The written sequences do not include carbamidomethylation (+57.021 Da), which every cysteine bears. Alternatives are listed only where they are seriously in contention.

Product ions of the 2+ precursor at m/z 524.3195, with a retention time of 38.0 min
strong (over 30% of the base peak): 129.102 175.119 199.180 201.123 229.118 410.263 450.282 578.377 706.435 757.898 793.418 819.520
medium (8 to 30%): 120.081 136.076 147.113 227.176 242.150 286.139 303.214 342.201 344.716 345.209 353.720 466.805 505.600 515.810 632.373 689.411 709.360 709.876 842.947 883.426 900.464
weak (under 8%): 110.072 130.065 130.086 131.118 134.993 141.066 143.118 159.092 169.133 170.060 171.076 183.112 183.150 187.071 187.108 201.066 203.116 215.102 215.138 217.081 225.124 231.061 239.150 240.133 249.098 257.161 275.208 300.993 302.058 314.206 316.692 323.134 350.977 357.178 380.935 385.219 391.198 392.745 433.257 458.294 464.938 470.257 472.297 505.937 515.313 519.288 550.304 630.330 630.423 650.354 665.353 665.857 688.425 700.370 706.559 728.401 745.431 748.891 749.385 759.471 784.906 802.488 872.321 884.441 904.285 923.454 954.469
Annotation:
- y1 +K, 147.113
- y2 +R, 303.214
- y3 +F, 450.282
- y4 +K, 578.377
- y5 +Q, 706.435
- y5++, 353.720
- y6 +L, 819.520
- y6++, 410.263
- b2 +EV, 229.118
- b3 +L, 342.201
- b4 +Q, 470.257
- b6 +KF, 745.431
- y1-H2O, 129.102
- y1-NH3, 130.086
- y3-NH3, 433.257
- y5-NH3, 689.411
- y5-NH3++, 345.209
- y6-NH3, 802.488
- b6-NH3, 728.401
- a2, 201.123
- a3, 314.206
- precursor-H2O++, 515.313
- precursor-NH3++, 515.810
- internal LQ, 242.150
- internal QK, 257.161
- Imm-F, 120.081
Call: EVLQKFRK 99%
Mods: none
Theoretical neutral mass: 1046.6237 Da
Precursor mass error: +0.7 ppm
Cleavages seen: 6 of 7
Order not fixed by the main ion series: E1-V2

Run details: Sample source (organism): Homo sapiens. Frag. method: HCD.